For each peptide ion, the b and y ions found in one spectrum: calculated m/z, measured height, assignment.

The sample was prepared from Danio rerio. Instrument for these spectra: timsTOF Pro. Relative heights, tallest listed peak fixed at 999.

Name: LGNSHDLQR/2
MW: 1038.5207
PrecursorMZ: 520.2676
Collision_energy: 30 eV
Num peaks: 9
285.156 333 b3
303.178 999 y2
509.247 714 b5
531.289 698 y4
624.274 587 b6
668.347 824 y5
755.379 602 y6
869.422 634 y7
926.444 159 y8

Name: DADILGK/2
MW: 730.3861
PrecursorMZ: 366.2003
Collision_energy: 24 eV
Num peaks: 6
204.134 478 y2
302.098 521 b3
317.218 924 y3
430.302 553 y4
545.329 999 y5
616.366 138 y6

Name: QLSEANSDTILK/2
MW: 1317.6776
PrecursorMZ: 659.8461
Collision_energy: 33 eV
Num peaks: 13
242.150 558 b2
260.197 632 y2
329.182 558 b3
373.281 382 y3
458.225 411 b4
474.329 353 y4
589.356 147 y5
643.305 999 b6
676.388 838 y6
790.430 529 y7
861.468 749 y8
990.510 162 y9
1077.542 455 y10

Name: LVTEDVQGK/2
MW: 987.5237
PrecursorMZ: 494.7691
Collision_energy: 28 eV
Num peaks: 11
204.134 48 y2
213.160 138 b2
314.207 55 b3
332.193 258 y3
431.261 156 y4
546.288 163 y5
558.277 28 b5
657.345 17 b6
675.331 163 y6
776.378 999 y7
875.447 140 y8